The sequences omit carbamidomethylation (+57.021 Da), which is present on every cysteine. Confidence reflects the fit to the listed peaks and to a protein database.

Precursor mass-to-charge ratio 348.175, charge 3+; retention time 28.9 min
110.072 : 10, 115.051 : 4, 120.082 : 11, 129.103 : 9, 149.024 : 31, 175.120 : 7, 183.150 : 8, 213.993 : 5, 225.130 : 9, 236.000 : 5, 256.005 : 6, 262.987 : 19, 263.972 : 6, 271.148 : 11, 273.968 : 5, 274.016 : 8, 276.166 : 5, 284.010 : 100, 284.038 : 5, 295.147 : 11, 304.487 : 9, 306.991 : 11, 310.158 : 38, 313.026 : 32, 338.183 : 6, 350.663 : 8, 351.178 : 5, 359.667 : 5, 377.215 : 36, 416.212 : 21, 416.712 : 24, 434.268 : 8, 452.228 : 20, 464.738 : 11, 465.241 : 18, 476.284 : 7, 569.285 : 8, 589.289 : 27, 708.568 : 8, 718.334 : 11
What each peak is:
mz,ion
110.072,imm H
115.051,b2
175.120,y1
295.147,y4²⁺
338.183,y2
350.663,y5-H2O²⁺
359.667,y5²⁺
416.212,y6²⁺
452.228,y3
464.738,y7²⁺
589.289,y4
718.334,y5
Peptide call: GGPLEHNYR
P(correct): 99%
Chemical formula: C45H67N15O14 | Protein match: Carbonic anhydrase 5B, mitochondrial (CA5B, Q9Y2D0) | Residues: 117-125 | Protein's organism: Homo sapiens | Precursor neutral mass: 1041.503 Da | Order not fixed by the main ion series: none

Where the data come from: The sample was taken from Homo sapiens. Protease: trypsin. Frag. method: HCD.